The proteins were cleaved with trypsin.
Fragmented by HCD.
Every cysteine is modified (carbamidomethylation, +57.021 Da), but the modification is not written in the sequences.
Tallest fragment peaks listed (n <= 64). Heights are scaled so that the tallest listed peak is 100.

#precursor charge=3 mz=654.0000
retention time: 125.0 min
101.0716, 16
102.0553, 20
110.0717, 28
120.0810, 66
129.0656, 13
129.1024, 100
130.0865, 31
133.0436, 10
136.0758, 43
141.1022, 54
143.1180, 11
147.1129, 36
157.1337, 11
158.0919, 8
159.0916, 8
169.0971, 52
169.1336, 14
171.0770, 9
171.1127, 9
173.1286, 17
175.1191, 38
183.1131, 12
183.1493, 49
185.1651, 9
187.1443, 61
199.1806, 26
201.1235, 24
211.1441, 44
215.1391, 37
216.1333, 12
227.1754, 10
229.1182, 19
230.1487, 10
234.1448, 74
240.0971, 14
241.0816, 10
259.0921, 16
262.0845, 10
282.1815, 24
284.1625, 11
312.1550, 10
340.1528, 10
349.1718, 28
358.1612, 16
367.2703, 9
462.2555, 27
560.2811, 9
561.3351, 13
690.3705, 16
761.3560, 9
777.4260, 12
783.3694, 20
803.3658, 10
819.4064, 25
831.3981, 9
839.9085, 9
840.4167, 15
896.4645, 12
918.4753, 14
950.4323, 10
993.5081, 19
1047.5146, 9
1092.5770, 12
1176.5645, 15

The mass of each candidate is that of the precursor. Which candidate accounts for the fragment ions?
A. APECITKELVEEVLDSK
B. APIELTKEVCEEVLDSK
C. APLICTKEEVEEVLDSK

Option C. Compare the matched b and y ions: 10 for A, 11 for B and 14 for C.

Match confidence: good, 90%
Annotated peaks: imm E (102.0553) | y1-18 (129.1024) | y1-17 (130.0865) | imm C(cam) (133.0436) | a2 (141.1022) | y1 (147.1129) | b2 (169.0971) | y2-18 (216.1333) | y2 (234.1448) | b3 (282.1815) | int EEV-18 (340.1528) | y3 (349.1718) | int EEV (358.1612) | y4 (462.2555) | y14^3 (560.2811) | y6 (690.3705) | y13^2 (783.3694) | y7 (819.4064) | y14-17^2 (831.3981) | y14^2 (839.9085) | y14^2 13C (840.4167) | y15^2 (896.4645) | y8 (918.4753) | y9 (1047.5146) | y10 (1176.5645)